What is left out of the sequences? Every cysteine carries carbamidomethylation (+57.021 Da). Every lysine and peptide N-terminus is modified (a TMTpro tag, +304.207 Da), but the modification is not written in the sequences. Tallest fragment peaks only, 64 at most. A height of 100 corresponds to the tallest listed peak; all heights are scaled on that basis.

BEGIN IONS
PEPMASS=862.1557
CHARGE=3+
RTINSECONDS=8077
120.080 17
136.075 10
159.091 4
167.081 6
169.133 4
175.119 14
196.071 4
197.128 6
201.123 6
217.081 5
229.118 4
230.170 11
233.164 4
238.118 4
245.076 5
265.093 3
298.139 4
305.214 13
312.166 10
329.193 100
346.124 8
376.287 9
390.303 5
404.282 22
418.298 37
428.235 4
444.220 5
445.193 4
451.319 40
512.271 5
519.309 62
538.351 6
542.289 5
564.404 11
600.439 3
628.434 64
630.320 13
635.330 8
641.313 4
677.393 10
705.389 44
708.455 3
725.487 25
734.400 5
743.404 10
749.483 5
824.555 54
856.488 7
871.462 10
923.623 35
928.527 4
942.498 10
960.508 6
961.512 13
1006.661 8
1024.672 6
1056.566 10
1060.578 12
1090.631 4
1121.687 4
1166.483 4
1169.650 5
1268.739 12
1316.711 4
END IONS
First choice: LPLPVVTDEFIEALLSVDPGR
Confidence: 99%
Runners-up: none
Modified residues: only the fixed ones | Explained intensity: 59% | Bonds covered: 15 of 20 | Observed mass: 2583.445 Da | Order not shown by the fragments: P2-L3, D8-E9, E12-A13, S16-V17, P19-G20
Ions assigned: 329.193 y3, 628.434 b3, 824.555 b5, 418.298 b1, 923.623 b6, 725.487 b4, 120.080 immonium F, 175.119 y1, 305.214 tag ion, 630.320 y6, 1268.739 b9, 312.166 y3-NH3, 1056.566 y10, 743.404 y7, 346.124 int(TDE), 1006.661 b7-H2O, 856.488 y8, 1024.672 b7, 197.128 int(PV), 201.123 int(VT), 1169.650 y11, 217.081 int(TD), 390.303 a1, 245.076 int(DE), 444.220 y4, 512.271 int(PVVTD), 1121.687 b8-H2O, 445.193 int(VTDE), 1316.711 y12, 641.313 int(PVVTDE), 169.133 int(PV-CO), 600.439 a3

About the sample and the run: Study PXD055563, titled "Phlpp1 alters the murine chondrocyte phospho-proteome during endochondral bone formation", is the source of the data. The sample was sourced from Mus musculus. Sample details: material: chondrocytes; extract: total protein (unenriched); fraction: 05. Proteins were digested with trypsin. The instrument in this experiment was Orbitrap Fusion Lumos.